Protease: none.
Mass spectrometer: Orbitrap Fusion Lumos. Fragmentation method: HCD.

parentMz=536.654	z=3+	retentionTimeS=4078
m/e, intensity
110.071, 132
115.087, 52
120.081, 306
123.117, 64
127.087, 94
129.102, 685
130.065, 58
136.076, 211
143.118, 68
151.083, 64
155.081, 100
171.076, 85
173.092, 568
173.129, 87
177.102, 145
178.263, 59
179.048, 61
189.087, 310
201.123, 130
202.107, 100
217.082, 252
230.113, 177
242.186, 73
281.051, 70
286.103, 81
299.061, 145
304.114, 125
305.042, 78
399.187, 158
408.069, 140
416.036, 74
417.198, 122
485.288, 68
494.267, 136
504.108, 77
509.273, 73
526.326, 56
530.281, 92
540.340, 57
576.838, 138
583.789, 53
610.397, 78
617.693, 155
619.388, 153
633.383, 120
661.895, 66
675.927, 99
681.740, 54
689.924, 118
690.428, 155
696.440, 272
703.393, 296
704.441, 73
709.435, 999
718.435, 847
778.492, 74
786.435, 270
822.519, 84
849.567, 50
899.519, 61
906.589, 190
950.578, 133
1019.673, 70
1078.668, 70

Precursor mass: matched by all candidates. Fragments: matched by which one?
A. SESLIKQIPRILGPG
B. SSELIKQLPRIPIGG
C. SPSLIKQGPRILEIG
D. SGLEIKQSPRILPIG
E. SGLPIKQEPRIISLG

Best fit: A

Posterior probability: 99%
Ions assigned:
  709.435 y7
  718.435 b13^2+
  173.092 y2
  189.087 a2
  696.440 y13^2+
  786.435 b7
  217.082 b2
  230.113 y3
  399.187 b4-H2O
  690.428 b12^2+ isotope
  576.838 b10^2+
  950.578 y9
  201.123 int(SL)
  304.114 b3
  417.198 b4
  633.383 b11^2+
  689.924 b12^2+
  155.081 y2-H2O
  530.281 b5
  173.129 int(SL-CO)
  822.519 y8
  286.103 b3-H2O
  242.186 int(IK)
  1078.668 y10
  899.519 b8